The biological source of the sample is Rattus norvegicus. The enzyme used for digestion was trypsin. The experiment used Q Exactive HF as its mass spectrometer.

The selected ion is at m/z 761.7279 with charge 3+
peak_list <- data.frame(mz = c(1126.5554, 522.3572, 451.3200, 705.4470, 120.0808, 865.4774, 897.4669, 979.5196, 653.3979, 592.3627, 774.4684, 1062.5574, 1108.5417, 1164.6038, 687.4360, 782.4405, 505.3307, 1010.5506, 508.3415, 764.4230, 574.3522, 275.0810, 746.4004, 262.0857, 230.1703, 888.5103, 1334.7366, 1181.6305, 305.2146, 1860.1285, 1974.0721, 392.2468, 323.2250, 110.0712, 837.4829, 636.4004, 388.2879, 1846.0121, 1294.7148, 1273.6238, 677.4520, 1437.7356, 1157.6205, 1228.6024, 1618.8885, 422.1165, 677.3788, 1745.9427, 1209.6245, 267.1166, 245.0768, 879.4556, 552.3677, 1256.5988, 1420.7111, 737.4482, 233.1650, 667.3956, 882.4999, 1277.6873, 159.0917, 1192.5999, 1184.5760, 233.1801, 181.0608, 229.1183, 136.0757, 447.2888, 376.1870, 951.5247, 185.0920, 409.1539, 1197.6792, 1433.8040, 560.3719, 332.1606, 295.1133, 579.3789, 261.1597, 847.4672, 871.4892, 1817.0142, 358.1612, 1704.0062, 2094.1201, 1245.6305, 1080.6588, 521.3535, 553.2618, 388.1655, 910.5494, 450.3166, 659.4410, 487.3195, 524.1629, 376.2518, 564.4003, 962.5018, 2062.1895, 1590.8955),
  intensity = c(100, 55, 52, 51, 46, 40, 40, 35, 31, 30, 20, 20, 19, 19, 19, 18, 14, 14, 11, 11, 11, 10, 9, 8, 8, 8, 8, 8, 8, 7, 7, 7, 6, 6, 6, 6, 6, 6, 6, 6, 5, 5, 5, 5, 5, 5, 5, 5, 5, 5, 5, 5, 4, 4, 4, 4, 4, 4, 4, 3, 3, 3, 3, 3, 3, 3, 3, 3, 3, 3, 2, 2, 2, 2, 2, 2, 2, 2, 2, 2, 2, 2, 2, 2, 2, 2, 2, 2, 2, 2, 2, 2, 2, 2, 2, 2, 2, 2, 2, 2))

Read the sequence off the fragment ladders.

The precursor m/z of 761.7279 at charge 3+ translates to a neutral mass of 2282.162 Da.

y series, reading in from the C-terminus, initial value water plus a proton (19.018):
y1 451.3200: +432.3022 = K(+304.21)
y2 522.3572: +71.0372 = A
y3 653.3979: +131.0407 = M
y4 782.4405: +129.0426 = E
y5 897.4669: +115.0264 = D
y6 1010.5506: +113.0837 = L/I
y7 1157.6205: +147.0699 = F
Delta (MH+ - last y): 1125.55 = an unresolved gap

b series (read from the N-terminus; start 1.007, a proton):
b1 392.2468: +391.2395 = S with the terminal +304.21
b2 505.3307: +113.0839 = L/I
b3 592.3627: +87.0320 = S
b4 705.4470: +113.0843 = L/I
b5 865.4774: +160.0304 = C(+57.02)
b6 979.5196: +114.0422 = N
b7 1126.5554: +147.0358 = M(+15.99)
b8 1273.6238: +147.0684 = F

Match: (tmtpro)-SLSLC(cam)NM(ox)FLDEMAK(tmtpro), calculated mass 2282.161 Da. The ladders do not distinguish L from I.

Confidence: confident
Fragment ions: imm F 120.0808, internal LD 229.1183, internal FL-CO 233.1650, internal DE 245.0768, internal FL 261.1597, internal NM(ox) 262.0857, internal M(ox)F-CO 267.1166, internal C(cam)N 275.0810, internal M(ox)F 295.1133, whole tag 305.2146, internal LDE 358.1612, internal FLD 376.1870, internal LC(cam)N 388.1655, b1+ 392.2468, internal NM(ox)F 409.1539, internal C(cam)NM(ox) 422.1165, y1+ 451.3200, b2-H2O+ 487.3195, b2+ 505.3307, y2+ 522.3572, b3-H2O+ 574.3522, b3+ 592.3627, y3+ 653.3979, a4+ 677.4520, b4-H2O+ 687.4360, b4+ 705.4470, y4-H2O+ 764.4230, y4+ 782.4405, a5+ 837.4829, b5-H2O+ 847.4672, b5+ 865.4774, y5-H2O+ 879.4556, y5+ 897.4669, a6+ 951.5247, b6-NH3+ 962.5018, b6+ 979.5196, y6+ 1010.5506, b7-CH4SO+ 1062.5574, b7-H2O+ 1108.5417, b7+ 1126.5554, y7+ 1157.6205, b8-CH4SO+ 1209.6245, a8+ 1245.6305, b8-NH3+ 1256.5988, b8+ 1273.6238, b10-CH4SO+ 1437.7356